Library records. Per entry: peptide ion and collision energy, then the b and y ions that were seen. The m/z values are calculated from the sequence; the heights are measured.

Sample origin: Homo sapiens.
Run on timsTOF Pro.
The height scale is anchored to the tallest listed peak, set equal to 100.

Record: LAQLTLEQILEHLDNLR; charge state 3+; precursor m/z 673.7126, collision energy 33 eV
288.203 6 y2+
313.187 77 b3+
384.212 55 y6++
402.246 72 y3+
426.271 6 b4+
448.733 69 y7++
505.275 18 y8++
517.273 37 y4+
527.319 33 b5+
561.817 24 y9++
625.846 40 y10++
630.357 44 y5+
640.403 16 b6+
690.367 62 y11++
695.390 12 b12++
746.910 81 y12++
767.416 54 y6+
797.433 100 y13++
809.446 14 b14++
853.975 38 y14++
896.458 60 y7+
897.504 27 b8+
918.005 12 y15++
953.523 6 y16++
1009.543 74 y8+
1122.627 6 y9+
1250.685 33 y10+

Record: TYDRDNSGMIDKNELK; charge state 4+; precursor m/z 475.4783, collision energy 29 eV
147.113 9 y1+
373.706 100 y6++
430.248 67 y7++
503.282 44 y4+
524.279 24 y9++
536.246 40 b4+
567.795 45 y10++
631.377 81 y5+
651.273 9 b5+
746.404 24 y6+
755.833 18 b13++
765.316 38 b6+
859.488 27 y7+
990.529 38 y8+
1040.410 32 b9+
1047.550 9 y9+

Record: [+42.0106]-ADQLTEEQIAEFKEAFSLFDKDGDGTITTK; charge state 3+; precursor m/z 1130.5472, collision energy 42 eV
349.208 29 y3+
357.140 59 b3+
470.225 47 b4+
518.269 100 y10++
571.272 77 b5+
620.361 34 y6+
700.315 43 b6+
792.410 23 y8+
829.357 11 b7+
858.428 10 y16++
873.415 9 b15++
907.437 23 y9+
957.416 9 b8+
1060.531 41 y19++
1070.500 23 b9+
1141.537 46 b10+
1160.571 50 y21++
1281.142 39 y23++
1297.627 19 y12+
1345.663 41 y24++
1410.185 33 y25++
1460.709 10 y26++
1517.251 32 y27++
1638.793 12 y29++

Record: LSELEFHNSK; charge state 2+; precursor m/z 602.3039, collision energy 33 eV
201.123 39 b2+
234.145 31 y2+
330.166 100 b3+
348.188 38 y3+
443.250 20 b4+
485.247 66 y4+
572.293 42 b5+
632.315 86 y5+
761.358 48 y6+
856.420 64 b7+
874.442 22 y7+
1003.484 19 y8+
1090.516 19 y9+

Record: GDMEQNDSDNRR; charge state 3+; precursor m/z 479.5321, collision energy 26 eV
304.096 25 b3+
324.165 41 y5++
381.678 51 y6++
438.700 81 y7++
445.263 35 y3+
502.729 37 y8++
567.250 100 y9++
632.770 58 y10++
647.322 13 y5+
762.349 6 y6+
876.392 23 y7+
1004.450 21 y8+

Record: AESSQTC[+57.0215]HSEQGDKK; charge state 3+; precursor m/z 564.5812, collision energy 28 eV
275.208 51 y2+
464.728 66 y8++
544.743 50 y9++
575.315 48 y5+
595.267 75 y10++
659.296 100 y11++
702.812 56 y12++
704.357 9 y6+
746.328 94 y13++
791.389 9 y7+
810.850 48 y14++
1189.527 10 y10+

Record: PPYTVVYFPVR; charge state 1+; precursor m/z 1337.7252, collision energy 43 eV
358.176 82 b3+
371.240 64 y3+
558.292 100 b5+
681.372 22 y5+
820.424 31 b7+
879.509 98 y7+
1240.672 29 y10+

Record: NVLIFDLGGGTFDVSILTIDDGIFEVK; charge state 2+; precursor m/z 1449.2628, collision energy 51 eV
327.203 59 b3+
375.224 47 y3+
440.287 62 b4+
522.292 50 y4+
587.355 37 b5+
635.376 81 y5+
692.398 41 y6+
702.382 44 b6+
807.425 65 y7+
815.466 42 b7+
872.488 25 b8+
922.452 58 y8+
929.509 21 b9+
1035.536 28 y9+
1087.578 21 b11+
1136.583 44 y10+
1249.667 51 y11+
1349.674 23 b13+
1362.751 49 y12+
1448.742 27 b14+
1449.784 100 y13+

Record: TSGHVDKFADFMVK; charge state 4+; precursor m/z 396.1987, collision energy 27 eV
246.181 55 y2+
377.222 100 y3+
383.167 35 b4+
482.236 75 b5+
493.262 47 y8++
524.290 23 y4+
597.263 37 b6+
639.317 24 y5+
710.354 66 y6+
872.426 52 b8+
1058.490 71 b10+

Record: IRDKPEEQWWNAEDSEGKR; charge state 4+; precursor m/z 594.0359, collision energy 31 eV
346.172 39 y6++
360.235 79 y3+
370.208 32 b6++
385.219 25 b3+
410.693 19 y7++
446.212 45 y8++
489.278 67 y4+
498.759 45 b8++
503.233 100 y9++
513.314 25 b4+
576.310 38 y5+
591.799 38 b9++
596.273 26 y10++
684.838 38 b10++
691.337 84 y6+
739.410 28 b6+
741.860 53 b11++
777.378 25 b12++
820.380 23 y7+
868.452 37 b7+
882.385 30 y14++
891.417 20 y8+
996.511 7 b8+
1005.460 32 y9+
1007.451 7 b16++
1182.590 38 b9+

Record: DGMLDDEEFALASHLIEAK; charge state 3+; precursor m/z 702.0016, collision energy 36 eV
218.150 61 y2+
304.096 100 b3+
347.193 91 y3+
417.180 40 b4+
434.748 71 y8++
460.277 55 y4+
491.290 43 y9++
526.809 42 y10++
532.207 53 b5+
573.361 47 y5+
600.343 58 y11++
647.234 17 b6+
664.864 32 y12++
710.420 82 y6+
786.899 82 y14++
797.452 71 y7+
844.412 57 y15++
868.489 84 y8+
900.954 54 y16++
905.319 23 b8+
966.475 33 y17++
981.573 55 y9+
994.985 37 y18++
1052.610 61 y10+
1199.678 45 y11+
1328.721 17 y12+

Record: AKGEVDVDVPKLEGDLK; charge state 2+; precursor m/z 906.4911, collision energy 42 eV
260.197 52 y2+
386.203 27 b4+
432.245 48 y4+
485.272 35 b5+
561.288 26 y5+
600.299 41 b6+
674.372 13 y6+
699.367 25 b7+
814.394 68 b8+
899.520 100 y8+
913.463 26 b9+
998.588 71 y9+
1113.615 23 y10+
1426.779 43 y13+

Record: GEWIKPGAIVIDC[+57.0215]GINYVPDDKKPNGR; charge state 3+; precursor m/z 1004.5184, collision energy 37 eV
350.217 68 y6++
373.151 65 b3+
443.236 73 y4+
486.235 100 b4+
513.770 71 y9++
563.304 95 y10++
582.842 38 b11++
614.330 33 b5+
699.426 35 y6+
862.445 36 b16++
943.977 19 b17++
1026.533 38 y9+
1030.515 83 y18++
1099.551 65 b20++
1199.613 21 y22++